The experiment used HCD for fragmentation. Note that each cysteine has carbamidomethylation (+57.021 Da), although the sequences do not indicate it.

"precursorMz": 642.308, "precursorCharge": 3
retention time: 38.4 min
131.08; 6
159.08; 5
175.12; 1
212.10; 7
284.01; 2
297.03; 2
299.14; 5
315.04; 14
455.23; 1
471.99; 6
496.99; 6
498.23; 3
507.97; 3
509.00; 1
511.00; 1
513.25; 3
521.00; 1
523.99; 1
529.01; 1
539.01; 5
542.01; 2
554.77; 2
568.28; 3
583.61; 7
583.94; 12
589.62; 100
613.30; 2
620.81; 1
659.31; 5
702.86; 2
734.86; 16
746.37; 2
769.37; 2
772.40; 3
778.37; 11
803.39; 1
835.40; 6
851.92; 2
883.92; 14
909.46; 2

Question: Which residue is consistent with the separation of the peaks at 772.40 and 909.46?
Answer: The gap amounts to 137.06; the matching residue is histidine (H) at residue mass 137.06.

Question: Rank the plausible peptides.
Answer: SAPNSPMAM(ox)LHIGSNPER (probable); SAPNSPM(ox)AMLHIGSNPER (unlikely)
The doubt is over which residue is modified.

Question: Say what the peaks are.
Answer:
  589.62 y16^3+
  734.86 y13^2+
  883.92 y16^2+
  778.37 y14^2+
  131.08 a2
  835.40 y15^2+
  299.14 int PNS
  659.31 y6
  159.08 b2
  772.40 y7
  498.23 y4-NH3
  613.30 y17^3+
  909.46 y8
  702.86 y13-CH4SO^2+
  746.37 y14-CH4SO^2+
  769.37 y14-H2O^2+
  851.92 y16-CH4SO^2+
  455.23 y8^2+
  175.12 y1
  803.39 y15-CH4SO^2+
  620.81 y11^2+